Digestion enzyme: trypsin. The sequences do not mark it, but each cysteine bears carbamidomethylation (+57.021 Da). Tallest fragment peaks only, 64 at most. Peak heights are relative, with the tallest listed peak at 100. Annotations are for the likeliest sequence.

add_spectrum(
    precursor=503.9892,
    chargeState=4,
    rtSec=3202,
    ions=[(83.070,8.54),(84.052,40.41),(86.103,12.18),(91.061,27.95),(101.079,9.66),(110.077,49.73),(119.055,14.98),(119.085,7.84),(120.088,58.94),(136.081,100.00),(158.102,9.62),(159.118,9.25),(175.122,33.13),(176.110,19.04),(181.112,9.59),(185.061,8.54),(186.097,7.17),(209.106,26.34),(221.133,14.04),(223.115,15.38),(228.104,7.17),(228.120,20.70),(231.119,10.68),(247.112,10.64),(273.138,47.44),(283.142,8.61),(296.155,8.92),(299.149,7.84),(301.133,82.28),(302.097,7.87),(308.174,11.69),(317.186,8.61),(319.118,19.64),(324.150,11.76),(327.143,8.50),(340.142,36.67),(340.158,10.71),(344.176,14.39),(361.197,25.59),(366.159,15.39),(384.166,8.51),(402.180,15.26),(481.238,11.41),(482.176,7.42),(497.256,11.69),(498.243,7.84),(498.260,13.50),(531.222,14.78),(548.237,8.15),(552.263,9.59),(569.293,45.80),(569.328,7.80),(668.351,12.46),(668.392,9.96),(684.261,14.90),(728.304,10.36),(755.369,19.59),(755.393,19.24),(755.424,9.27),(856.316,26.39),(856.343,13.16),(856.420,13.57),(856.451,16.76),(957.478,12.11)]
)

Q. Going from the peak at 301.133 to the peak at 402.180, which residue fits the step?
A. With a residue mass of 101.048, threonine (T) matches the gap of 101.047.

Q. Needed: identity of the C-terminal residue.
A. Arginine, R.

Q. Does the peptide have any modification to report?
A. No modification to report.

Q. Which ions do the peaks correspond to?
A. 175.12 -> y1 +R; 361.20 -> y2 +W; 498.26 -> y3 +H; 569.29 -> y4 +A; 668.35 -> y5 +V; 755.39 -> y6 +S; 856.45 -> y7 +T; 957.48 -> y8 +T; 301.13 -> b2 +HY; 402.18 -> b3 +T; 531.22 -> b4 +E; 344.18 -> y2-17; 481.24 -> y3-17; 552.26 -> y4-17; 384.17 -> b3-18; 728.30 -> b6-18; 273.14 -> a2; 308.17 -> internal-VAH

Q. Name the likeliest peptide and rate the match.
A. {"HYTEQSYFTTSVAHWR": "99%"}

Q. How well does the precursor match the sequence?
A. Calc. m/z 503.9867, error +5.0 ppm.

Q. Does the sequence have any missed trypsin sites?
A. Count: 0.